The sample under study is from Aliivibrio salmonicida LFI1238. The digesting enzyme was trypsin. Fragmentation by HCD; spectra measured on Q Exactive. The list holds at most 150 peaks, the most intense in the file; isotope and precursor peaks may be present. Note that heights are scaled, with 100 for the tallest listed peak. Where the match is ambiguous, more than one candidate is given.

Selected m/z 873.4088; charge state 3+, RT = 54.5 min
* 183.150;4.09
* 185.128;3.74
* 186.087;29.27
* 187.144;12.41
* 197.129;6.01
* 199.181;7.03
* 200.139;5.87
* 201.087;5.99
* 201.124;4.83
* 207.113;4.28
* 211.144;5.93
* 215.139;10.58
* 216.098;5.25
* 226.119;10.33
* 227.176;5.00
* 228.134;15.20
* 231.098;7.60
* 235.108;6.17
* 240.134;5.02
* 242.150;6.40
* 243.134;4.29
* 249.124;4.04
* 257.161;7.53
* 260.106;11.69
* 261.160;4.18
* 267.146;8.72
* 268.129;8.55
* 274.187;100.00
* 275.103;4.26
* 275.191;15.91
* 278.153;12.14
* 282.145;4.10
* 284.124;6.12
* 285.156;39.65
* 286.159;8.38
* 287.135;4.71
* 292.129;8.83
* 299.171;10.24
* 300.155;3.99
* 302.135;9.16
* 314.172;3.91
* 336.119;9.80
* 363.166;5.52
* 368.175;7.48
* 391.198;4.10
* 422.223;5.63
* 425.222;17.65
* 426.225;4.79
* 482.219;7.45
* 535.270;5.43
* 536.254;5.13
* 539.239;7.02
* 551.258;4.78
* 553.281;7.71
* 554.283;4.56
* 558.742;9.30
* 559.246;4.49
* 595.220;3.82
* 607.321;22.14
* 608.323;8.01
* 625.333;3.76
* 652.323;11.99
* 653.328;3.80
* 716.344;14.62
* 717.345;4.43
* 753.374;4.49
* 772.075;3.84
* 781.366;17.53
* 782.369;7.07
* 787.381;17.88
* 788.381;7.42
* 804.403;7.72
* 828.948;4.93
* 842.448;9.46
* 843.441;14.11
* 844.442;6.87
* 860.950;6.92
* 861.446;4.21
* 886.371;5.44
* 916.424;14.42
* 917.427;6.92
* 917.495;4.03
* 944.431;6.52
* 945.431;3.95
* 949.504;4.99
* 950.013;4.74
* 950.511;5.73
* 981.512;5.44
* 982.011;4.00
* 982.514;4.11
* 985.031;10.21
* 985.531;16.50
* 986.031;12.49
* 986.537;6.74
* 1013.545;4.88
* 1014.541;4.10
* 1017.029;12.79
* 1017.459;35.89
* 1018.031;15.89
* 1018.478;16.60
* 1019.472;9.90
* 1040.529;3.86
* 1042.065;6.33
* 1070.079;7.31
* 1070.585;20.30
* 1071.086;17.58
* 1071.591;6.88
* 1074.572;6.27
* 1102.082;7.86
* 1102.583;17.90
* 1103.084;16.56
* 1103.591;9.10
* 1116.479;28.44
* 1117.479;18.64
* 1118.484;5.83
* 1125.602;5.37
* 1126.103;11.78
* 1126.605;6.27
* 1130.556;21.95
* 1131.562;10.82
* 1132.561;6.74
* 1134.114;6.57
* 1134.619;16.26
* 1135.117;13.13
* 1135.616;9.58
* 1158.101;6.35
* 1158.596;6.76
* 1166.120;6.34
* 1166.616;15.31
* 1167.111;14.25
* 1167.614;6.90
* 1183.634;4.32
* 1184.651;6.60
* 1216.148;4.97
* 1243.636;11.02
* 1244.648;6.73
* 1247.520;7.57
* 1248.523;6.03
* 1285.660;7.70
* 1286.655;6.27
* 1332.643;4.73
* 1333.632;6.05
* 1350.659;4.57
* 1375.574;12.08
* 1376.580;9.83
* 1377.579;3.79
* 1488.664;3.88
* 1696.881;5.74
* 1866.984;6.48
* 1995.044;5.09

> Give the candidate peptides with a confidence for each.
MVHNGIEYGDMQLITEAYQFMK
ID confidence: 99%

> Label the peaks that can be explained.
internal-NGI 285.156 | b10 1116.479 | y9 1130.556 | b10 isotope 1117.479 | y6 787.381 | y3 425.222 | b7 781.366 | y5 716.344 | y7 916.424 | y2 278.153 | b12 1375.574 | b6 652.323 | y10 1243.636 | y9 isotope 1131.562 | b12 isotope 1376.580 | internal-YGD 336.119 | b10 2+ 558.742 | internal-TEA 302.135 | internal-NGI isotope 286.159 | y4 553.281 | b11 1247.520 | b3 368.175 | b4 482.219 | y6 isotope 788.381 | b7 isotope 782.369 | b5 539.239 | y7 isotope 917.427 | y9 2nd isotope 1132.561 | y10 isotope 1244.648 | b8 944.431 | internal-TEA-H2O 284.124 | b11 isotope 1248.523 | b10 2nd isotope 1118.484 | internal-AYQ 363.166 | y4-H2O 535.270 | y4-NH3 536.254 | y3 isotope 426.225 | y4 isotope 554.283 | b10 2+ isotope 559.246 | a7 753.374 | y5 isotope 717.345 | internal-GIE-H2O 282.145 | internal-GIE 300.155 | b8 isotope 945.431 | b13 1488.664 | b6 isotope 653.328 | b12 2nd isotope 1377.579

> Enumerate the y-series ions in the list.
y2, y3, y4, y5, y6, y7, y9 and y10.

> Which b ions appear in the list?
b3, b4, b5, b6, b7, b8, b10, b11, b12 and b13.